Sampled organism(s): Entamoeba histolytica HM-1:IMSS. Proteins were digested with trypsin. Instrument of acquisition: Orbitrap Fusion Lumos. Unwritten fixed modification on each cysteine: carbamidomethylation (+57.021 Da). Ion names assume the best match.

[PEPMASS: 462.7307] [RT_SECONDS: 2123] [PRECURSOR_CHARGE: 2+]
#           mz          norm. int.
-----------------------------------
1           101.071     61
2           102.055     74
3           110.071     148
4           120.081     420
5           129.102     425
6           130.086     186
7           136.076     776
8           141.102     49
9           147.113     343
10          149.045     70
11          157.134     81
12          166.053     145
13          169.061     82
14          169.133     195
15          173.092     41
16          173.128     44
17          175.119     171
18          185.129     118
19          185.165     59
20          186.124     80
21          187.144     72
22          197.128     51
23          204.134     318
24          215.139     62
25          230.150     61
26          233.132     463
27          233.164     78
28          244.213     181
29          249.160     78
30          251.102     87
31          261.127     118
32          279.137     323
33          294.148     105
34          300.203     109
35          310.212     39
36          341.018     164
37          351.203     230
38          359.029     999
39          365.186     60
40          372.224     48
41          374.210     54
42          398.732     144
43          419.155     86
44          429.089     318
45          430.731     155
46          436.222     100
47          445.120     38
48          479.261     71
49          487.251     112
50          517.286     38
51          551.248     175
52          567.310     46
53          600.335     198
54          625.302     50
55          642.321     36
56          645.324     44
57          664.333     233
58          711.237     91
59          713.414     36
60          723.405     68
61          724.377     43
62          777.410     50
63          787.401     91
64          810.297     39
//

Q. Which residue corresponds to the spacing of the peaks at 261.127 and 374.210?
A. They sit 113.083 apart, and that matches leucine or isoleucine (L/I) (residue mass 113.084).

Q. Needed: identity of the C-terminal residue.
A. Lysine, i.e. K.

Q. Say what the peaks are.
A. {"y1 +K": 147.113, "y2 +M[Oxidation]": 294.148, "y3 +A": 365.186, "y4 +A": 436.222, "y5 +D": 551.248, "y6 +L": 664.333, "y7 +L": 777.410, "b2 +M[Oxidation]L": 261.127, "b3 +L": 374.210, "y1-18": 129.102, "y1-17": 130.086, "y2-64": 230.150, "y4-64": 372.224, "y5-64": 487.251, "y6-64": 600.335, "y7-64": 713.414, "b2-64": 197.128, "b3-64": 310.212, "b6-64": 567.310, "a2": 233.132, "p-64^2": 430.731}

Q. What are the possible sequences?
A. M[Oxidation]LLDAAM[Oxidation]K
P(correct): 0.99

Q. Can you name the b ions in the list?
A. b2 and b3.

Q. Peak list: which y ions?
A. y1, y2, y3, y4, y5, y6 and y7.

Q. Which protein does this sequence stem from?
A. Filopodin, putative (EHI_080740, C4M9P2), residues 1030 to 1037.